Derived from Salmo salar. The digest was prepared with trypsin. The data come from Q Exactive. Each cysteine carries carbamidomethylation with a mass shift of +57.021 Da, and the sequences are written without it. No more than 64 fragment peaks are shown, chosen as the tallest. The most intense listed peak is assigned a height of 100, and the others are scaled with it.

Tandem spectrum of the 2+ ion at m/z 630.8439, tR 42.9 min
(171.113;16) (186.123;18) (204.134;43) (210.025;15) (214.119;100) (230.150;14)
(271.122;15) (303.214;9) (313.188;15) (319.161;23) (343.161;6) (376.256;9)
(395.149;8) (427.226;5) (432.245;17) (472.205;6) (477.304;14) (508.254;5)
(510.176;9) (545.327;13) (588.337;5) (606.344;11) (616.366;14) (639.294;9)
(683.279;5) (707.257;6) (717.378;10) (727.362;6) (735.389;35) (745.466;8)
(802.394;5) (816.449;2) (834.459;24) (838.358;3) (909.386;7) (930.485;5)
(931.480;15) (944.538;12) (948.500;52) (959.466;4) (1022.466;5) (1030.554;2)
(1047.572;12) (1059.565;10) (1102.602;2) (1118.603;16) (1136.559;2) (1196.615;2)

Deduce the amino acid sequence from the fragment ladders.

The precursor is at m/z 630.8439, its charge is 2+, and its neutral mass is 1259.673 Da.

y fragments, read from the C-terminus, starting with one water and one proton (19.018):
y? 376.256: +357.238 = a gap, not read here
y? 477.304: +101.048 = T
y? 606.344: +129.040 = E
y? 735.389: +129.045 = E
y? 834.459: +99.070 = V
y? 948.500: +114.041 = N
y? 1047.572: +99.072 = V
y? 1118.603: +71.031 = A
What is left from the last y ion to MH+: 142.08 = possibly A + A

With a proton (1.007) as the starting point, the b ladder from the N-terminus reads:
b2 214.119: +213.112 = a gap, perhaps G + R, or N + V
b3 313.188: +99.069 = V
b4 427.226: +114.038 = N

That gives <gap 142.08>AVNVEET<gap 357.238>; these steps do not settle the rest.

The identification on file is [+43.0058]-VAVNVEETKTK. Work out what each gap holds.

Gap 142.08 -> [+43.0058]-V (142.074)
Gap 357.238 -> KTK (357.238)
Total: 1259.672 Da calculated, 1259.673 Da from the precursor.

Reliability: strong
Fragment ions: b2 (214.12) | y8 (948.50) | y6 (735.39) | y7 (834.46) | a2 (186.12) | internal AV (171.11) | y10 (1118.60) | y8-NH3 (931.48) | b3 (313.19) | y4 (477.30) | y2-H2O (230.15) | y9 (1047.57) | y5 (606.34) | y6-H2O (717.38) | y3 (376.26) | internal NVE (343.16) | internal NVEE (472.21) | y8-H2O (930.49) | y5-H2O (588.34) | b4 (427.23) | y7-H2O (816.45) | y9-NH3 (1030.55)